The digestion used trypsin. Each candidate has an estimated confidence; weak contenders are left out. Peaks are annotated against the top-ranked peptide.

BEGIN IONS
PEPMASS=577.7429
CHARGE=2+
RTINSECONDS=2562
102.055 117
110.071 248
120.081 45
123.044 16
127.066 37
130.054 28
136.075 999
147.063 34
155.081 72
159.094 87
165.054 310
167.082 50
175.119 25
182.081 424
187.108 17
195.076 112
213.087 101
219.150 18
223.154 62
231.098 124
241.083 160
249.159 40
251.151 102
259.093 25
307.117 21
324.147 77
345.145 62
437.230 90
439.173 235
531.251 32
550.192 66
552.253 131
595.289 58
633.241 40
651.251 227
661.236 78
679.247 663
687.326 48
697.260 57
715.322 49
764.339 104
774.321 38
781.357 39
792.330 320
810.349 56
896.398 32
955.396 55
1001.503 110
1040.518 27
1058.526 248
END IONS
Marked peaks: 136.075 (imm. Y); 679.247 (b5-H2O); 182.081 (y1); 792.330 (b6-H2O); 110.071 (imm. H); 439.173 (internal DWH); 241.083 (b2-H2O); 231.098 (a2); 102.055 (a1); 251.151 (internal HL); 437.230 (internal WHL); 159.094 (imm. W); 324.147 (internal WH); 345.145 (y2); 223.154 (internal HL-CO); 595.289 (y4); 697.260 (b5); 810.349 (b6); 955.396 (b7-H2O); 896.398 (y6); 259.093 (b2)
Candidates:
1. EEDWHLYY	about even
2. EEDWHIYY	about even